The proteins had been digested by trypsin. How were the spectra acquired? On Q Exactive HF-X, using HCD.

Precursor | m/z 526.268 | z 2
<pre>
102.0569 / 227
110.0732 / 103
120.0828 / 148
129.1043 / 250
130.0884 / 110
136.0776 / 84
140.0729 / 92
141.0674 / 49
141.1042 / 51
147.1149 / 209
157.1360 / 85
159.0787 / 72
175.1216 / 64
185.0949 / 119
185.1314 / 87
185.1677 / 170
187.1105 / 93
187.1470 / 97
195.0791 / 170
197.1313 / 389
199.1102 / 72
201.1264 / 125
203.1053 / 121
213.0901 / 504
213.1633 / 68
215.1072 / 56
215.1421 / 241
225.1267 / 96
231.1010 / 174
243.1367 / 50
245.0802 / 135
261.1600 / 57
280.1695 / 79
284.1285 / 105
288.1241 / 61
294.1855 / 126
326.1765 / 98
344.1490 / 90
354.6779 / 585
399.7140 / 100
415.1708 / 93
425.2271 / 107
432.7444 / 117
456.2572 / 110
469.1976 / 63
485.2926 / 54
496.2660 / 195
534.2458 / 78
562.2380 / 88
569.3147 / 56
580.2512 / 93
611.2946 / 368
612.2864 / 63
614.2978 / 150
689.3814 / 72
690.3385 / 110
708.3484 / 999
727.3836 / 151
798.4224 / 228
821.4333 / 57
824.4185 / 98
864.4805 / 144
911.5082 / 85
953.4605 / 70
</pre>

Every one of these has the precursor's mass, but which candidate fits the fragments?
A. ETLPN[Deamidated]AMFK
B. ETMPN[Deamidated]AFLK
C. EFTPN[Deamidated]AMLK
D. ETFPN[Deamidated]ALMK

Answer: A
Totals of matched b and y ions: 9 for A, 3 for B, 1 for C and 3 for D.

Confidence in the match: 99%
Peak identities: y1 (147.1149), y2 (294.1855), y3 (425.2271), y4 (496.2660), y5 (611.2946), y6 (708.3484), y6 2+ (354.6779), y7 (821.4333), b2 (231.1010), y1-H2O (129.1043), y1-NH3 (130.0884), b2-H2O (213.0901), b3-H2O (326.1765), a1 (102.0569), a2 (203.1053), int TL-CO (187.1470), int TL-H2O (197.1313), int TL (215.1421), int PN[Deamidated]A (284.1285), int PN[Deamidated]AM (415.1708), int PN[Deamidated]AMF (562.2380), imm F (120.0828)